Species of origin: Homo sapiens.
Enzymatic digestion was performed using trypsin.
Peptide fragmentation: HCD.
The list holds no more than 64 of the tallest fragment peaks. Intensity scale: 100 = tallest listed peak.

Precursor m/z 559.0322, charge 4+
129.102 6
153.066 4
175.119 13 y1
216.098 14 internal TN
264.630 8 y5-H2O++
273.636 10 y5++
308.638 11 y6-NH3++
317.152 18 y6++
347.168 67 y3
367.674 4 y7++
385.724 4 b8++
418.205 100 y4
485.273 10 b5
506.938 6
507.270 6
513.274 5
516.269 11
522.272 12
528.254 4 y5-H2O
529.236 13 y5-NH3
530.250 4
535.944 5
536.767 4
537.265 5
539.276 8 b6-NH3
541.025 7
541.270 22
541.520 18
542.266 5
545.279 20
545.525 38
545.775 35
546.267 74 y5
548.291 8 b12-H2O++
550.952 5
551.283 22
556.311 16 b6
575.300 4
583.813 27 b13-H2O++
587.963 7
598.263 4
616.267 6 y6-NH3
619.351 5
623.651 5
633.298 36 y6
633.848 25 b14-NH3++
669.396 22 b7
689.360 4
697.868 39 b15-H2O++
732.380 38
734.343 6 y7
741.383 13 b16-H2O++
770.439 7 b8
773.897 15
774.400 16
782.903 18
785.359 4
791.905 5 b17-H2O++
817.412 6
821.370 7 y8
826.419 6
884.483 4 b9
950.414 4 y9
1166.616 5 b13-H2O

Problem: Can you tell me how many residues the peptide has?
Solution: Length: 23 residues.

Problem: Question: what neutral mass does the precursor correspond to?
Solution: The value is 2232.100 Da, the product of (m/z − 1.00728) and 4.

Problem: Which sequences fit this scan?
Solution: {"KAEGVALTNATGAVESTSQAGDR": 0.99}

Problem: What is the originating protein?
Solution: Protein kinase C and casein kinase substrate in neurons protein 1 (PACSIN1, Q9BY11), residues 322 to 344.